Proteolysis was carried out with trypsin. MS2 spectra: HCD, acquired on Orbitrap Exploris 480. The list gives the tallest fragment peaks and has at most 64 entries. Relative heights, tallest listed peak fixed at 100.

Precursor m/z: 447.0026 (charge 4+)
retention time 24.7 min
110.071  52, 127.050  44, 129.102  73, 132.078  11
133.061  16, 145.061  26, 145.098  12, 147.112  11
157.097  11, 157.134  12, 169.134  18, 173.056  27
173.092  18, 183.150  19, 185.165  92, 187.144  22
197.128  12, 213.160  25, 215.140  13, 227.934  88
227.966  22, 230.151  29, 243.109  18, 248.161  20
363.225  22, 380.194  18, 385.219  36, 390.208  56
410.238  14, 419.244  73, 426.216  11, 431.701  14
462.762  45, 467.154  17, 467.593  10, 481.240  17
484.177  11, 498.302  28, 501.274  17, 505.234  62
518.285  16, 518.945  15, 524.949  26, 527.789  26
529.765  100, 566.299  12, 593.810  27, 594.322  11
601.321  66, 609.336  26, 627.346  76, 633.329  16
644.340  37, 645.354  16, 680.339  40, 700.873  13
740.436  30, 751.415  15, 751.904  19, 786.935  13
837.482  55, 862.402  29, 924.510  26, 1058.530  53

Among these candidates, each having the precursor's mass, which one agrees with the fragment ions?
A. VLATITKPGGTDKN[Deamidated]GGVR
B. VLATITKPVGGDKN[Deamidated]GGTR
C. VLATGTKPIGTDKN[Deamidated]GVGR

B, peptide VLATITKPVGGDKN[Deamidated]GGTR. In terms of matched b and y ions, the counts are 12 for A, 17 for B and 7 for C.

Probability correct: 99%
Ion assignments:
- y4, 390.208
- y5, 505.234
- y6, 633.329
- y9, 862.402
- y9++, 431.701
- y10++, 481.240
- y11, 1058.530
- y11++, 529.765
- y12++, 593.810
- y13++, 644.340
- y14++, 700.873
- y14+++, 467.593
- y15++, 751.415
- y15+++, 501.274
- y16++, 786.935
- y16+++, 524.949
- b2, 213.160
- a2, 185.165